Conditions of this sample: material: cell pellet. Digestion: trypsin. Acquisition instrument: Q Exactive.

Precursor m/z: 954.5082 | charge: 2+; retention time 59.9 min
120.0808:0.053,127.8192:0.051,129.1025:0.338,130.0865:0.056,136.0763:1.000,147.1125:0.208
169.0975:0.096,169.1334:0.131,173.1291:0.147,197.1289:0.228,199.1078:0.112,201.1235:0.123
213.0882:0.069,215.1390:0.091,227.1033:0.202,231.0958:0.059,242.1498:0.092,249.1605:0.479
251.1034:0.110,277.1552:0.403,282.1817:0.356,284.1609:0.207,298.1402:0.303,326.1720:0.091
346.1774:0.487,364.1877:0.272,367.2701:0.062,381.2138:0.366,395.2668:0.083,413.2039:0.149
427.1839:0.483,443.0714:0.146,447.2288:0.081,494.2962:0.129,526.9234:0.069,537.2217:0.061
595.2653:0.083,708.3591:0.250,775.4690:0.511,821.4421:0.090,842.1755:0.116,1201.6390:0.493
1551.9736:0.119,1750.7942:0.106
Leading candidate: IYSLTEPEAEPALIYAK - highly likely, 90%
Modifications: none | Elemental formula: C89H138N18O28 | Monoisotopic mass: 1906.9928 Da | Bond coverage: 7 of 16 | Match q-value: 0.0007 | Measured neutral mass: 1907.002 Da
Annotation:
immonium Y: 136.0763
y7: 775.4690
y11: 1201.6390
b3-H2O: 346.1774
int(EPEA): 427.1839
a2: 249.1605
b2: 277.1552
y3: 381.2138
int(PAL): 282.1817
y1-H2O: 129.1025
int(PEA): 298.1402
b3: 364.1877
int(LT-H2O): 197.1289
y1: 147.1125
int(EP): 227.1033
y4: 494.2962
y2-NH3: 201.1235
int(EP-CO): 199.1078
int(YS): 251.1034
int(PA): 169.0975
int(LT): 215.1390
int(PALI): 395.2668
int(TE-H2O): 213.0882
int(TE): 231.0958
y1-NH3: 130.0865